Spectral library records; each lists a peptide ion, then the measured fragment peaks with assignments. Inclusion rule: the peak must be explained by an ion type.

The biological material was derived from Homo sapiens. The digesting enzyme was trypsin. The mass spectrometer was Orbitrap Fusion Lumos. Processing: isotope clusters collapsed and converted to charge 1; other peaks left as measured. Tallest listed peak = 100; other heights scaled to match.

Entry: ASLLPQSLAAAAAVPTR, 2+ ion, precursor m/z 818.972
[1252.70,100] [y13]
[254.15,16] [b3-H2O]
[827.47,12] [y9]
[1027.59,9] [y11]
[272.16,8] [b3]
[756.44,8] [y8]
[738.43,6] [y8-H2O]
[373.22,5] [y3]
[685.40,5] [y7]
[940.55,4] [y10]
[226.12,3] [int. PQ]
[385.24,2] [b4]
[357.25,2] [a4]
[614.36,2] [y6]
[472.29,2] [y4]
[201.12,2] [int. SL]
[175.12,1] [y1]
[173.13,1] [int. SL-CO]
[543.33,1] [y5]
Match probability: 99%

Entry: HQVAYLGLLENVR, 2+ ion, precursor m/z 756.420
[1511.83,100] [parent]
[1246.71,64] [y11]
[1147.64,38] [y10]
[266.12,26] [b2]
[800.46,20] [y7]
[1374.77,18] [y12]
[1076.61,17] [y9]
[913.55,14] [y8]
[110.07,9] [immonium H]
[365.19,8] [b3]
[249.10,7] [b2-NH3]
[347.18,7] [b3-H2O]
[1356.76,6] [y12-H2O]
[436.23,6] [b4]
[599.29,5] [b5]
[712.38,5] [b6]
[136.08,4] [immonium Y]
[175.12,3] [y1]
[630.36,3] [y5]
[747.42,3] [parent-H2O++]
[248.11,2] [b2-H2O]
[517.27,2] [y4]
[388.23,2] [y3]
[882.48,2] [b8]
[228.13,2] [int. QV]
[743.44,2] [y6]
[571.30,1] [a5]
[1357.75,1] [y12-NH3]
[299.17,1] [int. QVA]
Match probability: 99%